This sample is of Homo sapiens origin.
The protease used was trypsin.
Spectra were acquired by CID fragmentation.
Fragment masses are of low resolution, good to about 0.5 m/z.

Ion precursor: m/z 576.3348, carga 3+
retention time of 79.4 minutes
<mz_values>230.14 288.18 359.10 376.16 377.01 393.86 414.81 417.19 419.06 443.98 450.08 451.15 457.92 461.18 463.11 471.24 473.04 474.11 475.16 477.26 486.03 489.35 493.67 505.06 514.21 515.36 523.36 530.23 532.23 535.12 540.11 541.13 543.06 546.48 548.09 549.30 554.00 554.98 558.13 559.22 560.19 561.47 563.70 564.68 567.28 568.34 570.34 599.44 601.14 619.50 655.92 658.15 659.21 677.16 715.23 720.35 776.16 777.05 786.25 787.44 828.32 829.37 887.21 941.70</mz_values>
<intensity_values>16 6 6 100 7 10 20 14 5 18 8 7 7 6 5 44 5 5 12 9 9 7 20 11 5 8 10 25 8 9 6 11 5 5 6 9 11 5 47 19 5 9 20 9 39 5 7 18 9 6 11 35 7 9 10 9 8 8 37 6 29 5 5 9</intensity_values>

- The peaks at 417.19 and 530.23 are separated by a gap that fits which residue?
  The gap equals 113.04 and corresponds to leucine or isoleucine (L/I), which has a residue mass of 113.08.

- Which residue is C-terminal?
  Arginine (R).

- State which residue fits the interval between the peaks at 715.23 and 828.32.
  Taking the difference yields 113.09, in agreement with leucine or isoleucine (L/I), residue mass 113.08.

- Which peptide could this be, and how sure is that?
  (tmt)-EELNIIQGALELR, probability 99%

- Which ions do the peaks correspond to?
  y2: 288.18
y3: 417.19
y4: 530.23
y6: 658.15
y7: 786.25
y7²⁺: 393.86
y8²⁺: 450.08
b1: 359.10
b4: 715.23
b5: 828.32
b6²⁺: 471.24
b7²⁺: 535.12
b9²⁺: 599.44
b10²⁺: 655.92
b11²⁺: 720.35
y10²⁺ or b8²⁺: 563.70
y5 or b3: 601.14
y6 M+1: 659.21
y7 M+1: 787.44
b5 M+1: 829.37

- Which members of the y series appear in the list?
  y2, y3, y4, y6, y7 and y8.

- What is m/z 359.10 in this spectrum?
  Ion: b1. m/z: 359.10. Corresponds to the first residue (E), charge 1+.

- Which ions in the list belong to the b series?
  b1, b4, b5, b6, b7, b9, b10 and b11.

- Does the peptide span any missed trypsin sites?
  None.